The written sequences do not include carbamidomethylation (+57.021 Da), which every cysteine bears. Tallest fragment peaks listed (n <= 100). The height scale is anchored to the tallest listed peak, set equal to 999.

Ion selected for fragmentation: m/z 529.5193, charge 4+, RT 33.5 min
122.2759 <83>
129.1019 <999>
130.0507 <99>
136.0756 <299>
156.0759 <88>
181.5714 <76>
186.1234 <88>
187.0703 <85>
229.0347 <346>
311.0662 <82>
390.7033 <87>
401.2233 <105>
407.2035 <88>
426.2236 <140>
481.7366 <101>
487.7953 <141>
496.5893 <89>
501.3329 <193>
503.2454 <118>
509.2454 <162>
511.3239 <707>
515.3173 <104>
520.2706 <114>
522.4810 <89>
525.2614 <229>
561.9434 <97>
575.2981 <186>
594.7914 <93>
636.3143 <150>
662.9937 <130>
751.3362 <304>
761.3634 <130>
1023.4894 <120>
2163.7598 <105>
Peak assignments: 636.3143 -> y5, 751.3362 -> y6, 1023.4894 -> y9, 761.3634 -> y14 2+, 662.9937 -> y19 3+, 186.1234 -> b2, 390.7033 -> b8 2+, 426.2236 -> b9 2+, 130.0507 -> y1-NH3, 503.2454 -> y9-H2O 2+, 481.7366 -> b10-NH3 2+, 525.2614 -> precursor-NH3 4+
Likeliest peptide: KGGTLHADAQLSGKDADRFQ
Assignment confidence: 90%
Mods: none | Formula: C89H143N29O31 | Precursor mass error: -1.1 ppm | Share of listed intensity explained: 28% | Bonds covered: 8 of 19 | Protein: Calcium-dependent secretion activator 2 (CADPS2, Q86UW7) | Observed mass: 2114.048 Da | Residues the ladder does not order: G3-H6, A7-D8, Q10-L11, S12-K14, A16-Q20

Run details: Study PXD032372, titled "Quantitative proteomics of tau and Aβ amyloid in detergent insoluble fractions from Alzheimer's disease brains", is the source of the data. The sample was obtained from Homo sapiens. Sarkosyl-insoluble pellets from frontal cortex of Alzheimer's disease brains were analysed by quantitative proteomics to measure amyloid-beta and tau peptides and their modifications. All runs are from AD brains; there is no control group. Sample details: material: frontal cortex; clinical group: Alzheimer's disease. The digesting enzyme was Lys-N. The fragmentation method was HCD, and the measurements were made on Orbitrap Eclipse.